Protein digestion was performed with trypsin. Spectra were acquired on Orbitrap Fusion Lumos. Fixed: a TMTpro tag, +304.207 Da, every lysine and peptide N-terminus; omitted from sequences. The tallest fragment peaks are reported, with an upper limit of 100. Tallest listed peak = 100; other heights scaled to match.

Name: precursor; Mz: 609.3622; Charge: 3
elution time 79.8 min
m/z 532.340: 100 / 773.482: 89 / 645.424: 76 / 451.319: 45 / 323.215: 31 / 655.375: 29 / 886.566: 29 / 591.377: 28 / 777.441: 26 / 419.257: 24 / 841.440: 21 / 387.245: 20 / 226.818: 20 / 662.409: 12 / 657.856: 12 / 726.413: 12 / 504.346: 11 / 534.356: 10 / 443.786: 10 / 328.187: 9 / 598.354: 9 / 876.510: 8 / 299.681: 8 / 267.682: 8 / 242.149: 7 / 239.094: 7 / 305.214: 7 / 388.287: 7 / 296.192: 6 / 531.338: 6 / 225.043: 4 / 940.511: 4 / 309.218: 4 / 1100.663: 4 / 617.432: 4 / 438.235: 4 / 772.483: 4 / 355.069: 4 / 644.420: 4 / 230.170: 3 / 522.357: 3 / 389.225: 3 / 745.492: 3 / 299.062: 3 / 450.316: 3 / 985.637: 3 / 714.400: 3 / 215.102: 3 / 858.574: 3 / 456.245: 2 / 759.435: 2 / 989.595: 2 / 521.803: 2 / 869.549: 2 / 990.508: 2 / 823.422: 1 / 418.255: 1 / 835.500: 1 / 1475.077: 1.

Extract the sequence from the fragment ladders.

The 3+ precursor ion, m/z 609.3622, has neutral mass 1825.065 Da.

y series | from C-terminus | start H2O + H+ (19.018):
y1 451.319: +432.301 = K(+304.21)
y2 598.354: +147.035 = M(+15.99)
y3 655.375: +57.021 = G
y4 726.413: +71.038 = A
y5 841.440: +115.027 = D
y6 940.511: +99.071 = V
Gap from the last y ion to MH+: 885.56 = an open gap

b ions read from the N-terminal end; the starting point is a proton (1.007):
b1 419.257: +418.250 = N with the terminal +304.21
b2 532.340: +113.083 = L/I
b3 645.424: +113.084 = L/I
b4 773.482: +128.058 = Q
b5 886.566: +113.084 = L/I
b6 985.637: +99.071 = V
b7 1100.663: +115.026 = D

Peptide match NIIQLVDAGM(ox)K; calc. mass 1825.063 Da. Telling L from I takes more than these masses.

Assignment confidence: 0.99
Ion assignments: b2 at 532.340 | b4 at 773.482 | b3 at 645.424 | y1 at 451.319 | y3 at 655.375 | b5 at 886.566 | y3-64 at 591.377 | y5-64 at 777.441 | b1 at 419.257 | y5 at 841.440 | y4 at 726.413 | a2 at 504.346 | y2-64 at 534.356 | y3^2+ at 328.187 | y2 at 598.354 | y6-64 at 876.510 | y2^2+ at 299.681 | y2-64^2+ at 267.682 | internal IQ at 242.149 | whole tag at 305.214 | y3-64^2+ at 296.192 | y6 at 940.511 | b7 at 1100.663 | a3 at 617.432 | a4 at 745.492 | b6 at 985.637 | internal VD at 215.102 | a5 at 858.574 | internal QLVD at 456.245 | y7-64 at 989.595 | y5-18 at 823.422